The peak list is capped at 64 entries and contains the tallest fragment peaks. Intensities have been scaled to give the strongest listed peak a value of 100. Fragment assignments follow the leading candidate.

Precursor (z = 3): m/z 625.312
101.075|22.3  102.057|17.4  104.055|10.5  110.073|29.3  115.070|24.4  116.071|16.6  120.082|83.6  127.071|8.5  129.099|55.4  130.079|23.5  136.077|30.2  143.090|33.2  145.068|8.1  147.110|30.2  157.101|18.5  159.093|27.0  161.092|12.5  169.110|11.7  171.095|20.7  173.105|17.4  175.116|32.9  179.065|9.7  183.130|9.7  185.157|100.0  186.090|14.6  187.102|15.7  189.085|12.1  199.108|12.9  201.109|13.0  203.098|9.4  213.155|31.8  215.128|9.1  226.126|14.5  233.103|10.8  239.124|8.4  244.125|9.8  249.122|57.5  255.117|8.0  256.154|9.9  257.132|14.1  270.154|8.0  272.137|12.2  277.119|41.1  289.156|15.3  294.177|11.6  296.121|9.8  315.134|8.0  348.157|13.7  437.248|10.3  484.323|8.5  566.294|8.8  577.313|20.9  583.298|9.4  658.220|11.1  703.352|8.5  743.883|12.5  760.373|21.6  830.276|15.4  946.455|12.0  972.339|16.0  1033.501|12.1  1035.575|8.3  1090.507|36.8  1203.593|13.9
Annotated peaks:
110.073,immonium H
136.077,immonium Y
159.093,immonium W
175.116,y1
437.248,y3
566.294,y4
703.352,y5
760.373,y6
946.455,y7
1090.507,y9
1203.593,y10
Best candidate: LVGSQGEIGSWGHEYVR
Assignment confidence: 95%
Elemental formula: C83H124N24O26
Calculated mass: 1872.9119 Da
Cleavages seen: 8 of 16
Species: Solanum tuberosum
Precursor neutral mass: 1872.914 Da
Order taken from the database: L1-E7, G9-S10, Y15-V16

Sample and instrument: Organism(s): Solanum tuberosum. Lyophilized tuber tissue solubilized in ammonium bicarbonate/SDS, acetone precipitated, Lys-C and trypsin digested; nanoACQUITY BEH C18 nano-LC (5-35% acetonitrile, 180 min) coupled to Q Exactive, data-dependent MS/MS. Sample details: material: tuber tissue. Proteins were digested with trypsin. Mass spectrometer: Q Exactive.